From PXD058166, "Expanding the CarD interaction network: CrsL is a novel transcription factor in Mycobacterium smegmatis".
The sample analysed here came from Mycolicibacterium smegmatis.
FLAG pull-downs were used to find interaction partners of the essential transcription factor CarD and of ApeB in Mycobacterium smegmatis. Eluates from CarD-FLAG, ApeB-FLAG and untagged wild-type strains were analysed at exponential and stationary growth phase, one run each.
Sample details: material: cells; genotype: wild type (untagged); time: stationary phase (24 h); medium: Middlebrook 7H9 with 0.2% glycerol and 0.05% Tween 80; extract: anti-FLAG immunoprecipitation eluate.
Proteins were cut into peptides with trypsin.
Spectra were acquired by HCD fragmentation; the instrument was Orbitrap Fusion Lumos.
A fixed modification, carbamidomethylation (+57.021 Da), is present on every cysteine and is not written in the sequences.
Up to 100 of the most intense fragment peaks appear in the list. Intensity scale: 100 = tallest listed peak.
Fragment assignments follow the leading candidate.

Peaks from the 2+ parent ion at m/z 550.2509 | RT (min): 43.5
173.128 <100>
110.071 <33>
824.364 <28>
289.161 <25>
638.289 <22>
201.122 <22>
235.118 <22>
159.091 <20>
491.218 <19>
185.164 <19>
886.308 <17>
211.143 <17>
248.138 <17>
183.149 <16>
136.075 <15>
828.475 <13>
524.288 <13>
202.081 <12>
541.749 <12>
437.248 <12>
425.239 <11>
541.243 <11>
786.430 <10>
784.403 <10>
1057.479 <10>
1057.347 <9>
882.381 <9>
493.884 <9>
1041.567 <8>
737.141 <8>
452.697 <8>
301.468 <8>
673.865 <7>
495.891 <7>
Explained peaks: 159.091 [immonium W], 248.138 [a2], 289.161 [y2], 491.218 [y4], 541.243 [p-18^2+], 541.749 [p-17^2+], 638.289 [y5], 824.364 [y6]
Likeliest peptide: QFWFSDNR
Reliability: high, 98%
Modified residues: none
Monoisotopic mass: 1098.4883 Da
Share of listed intensity explained: 27%
Bond coverage: 4 of 7
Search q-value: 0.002
Protein match: Polyketide synthase (pks, Q3L885)
Neutral mass: 1098.487 Da
Order not shown by the fragments: Q1-F2, S5-D6, N7-R8